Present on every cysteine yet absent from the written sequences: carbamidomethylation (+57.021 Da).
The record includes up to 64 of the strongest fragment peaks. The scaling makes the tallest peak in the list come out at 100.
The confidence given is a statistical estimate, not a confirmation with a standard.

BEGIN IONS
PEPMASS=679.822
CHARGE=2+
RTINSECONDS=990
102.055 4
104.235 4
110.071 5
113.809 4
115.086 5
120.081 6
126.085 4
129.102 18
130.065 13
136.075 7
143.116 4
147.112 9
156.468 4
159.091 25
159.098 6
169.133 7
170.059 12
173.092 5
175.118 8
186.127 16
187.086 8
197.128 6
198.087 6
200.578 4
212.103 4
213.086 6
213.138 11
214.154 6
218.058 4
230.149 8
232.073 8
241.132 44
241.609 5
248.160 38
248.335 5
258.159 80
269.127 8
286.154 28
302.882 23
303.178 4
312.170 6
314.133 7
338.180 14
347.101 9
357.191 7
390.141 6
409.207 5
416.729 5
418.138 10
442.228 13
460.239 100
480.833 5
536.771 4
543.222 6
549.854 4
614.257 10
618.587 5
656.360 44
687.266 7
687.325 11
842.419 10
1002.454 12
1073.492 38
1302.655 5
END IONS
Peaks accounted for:
mz,ion
147.112,y1
248.160,y2
460.239,y4
656.360,y6
842.419,y8
1002.454,y9
1073.492,y10
286.154,b2
357.191,b3
129.102,y1-H2O
230.149,y2-H2O
442.228,y4-H2O
258.159,a2
169.133,internal-PV-CO
197.128,internal-PV
213.086,internal-PD
218.058,internal-CG
232.073,internal-AC
314.133,internal-PDT
347.101,internal-CGE
409.207,internal-PVPD
418.138,internal-ACGE
102.055,imm. E
159.091,imm. W
First choice: WVACGEPVPDTK
Estimated confidence: very high
Elemental formula: C60H91N15O19S | Share of listed intensity explained: 61% | Cleavages seen: 7 of 11 | Protein: Titin (Ttn, A2ASS6) | Location: 15423-15434 | Taxon: Mus musculus | Measured neutral mass: 1357.629 Da | Order taken from the database: W1-V2, G5-E6, P7-V8, P9-D10

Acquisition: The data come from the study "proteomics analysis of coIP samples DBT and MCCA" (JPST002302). Taxon: Mus musculus. Conditions of this sample: genotype: wild type; treatment: anti-MCCA antibody pull-down. The protein sample was treated with trypsin for digestion. The fragmentation method was HCD, and the measurements were made on Q Exactive.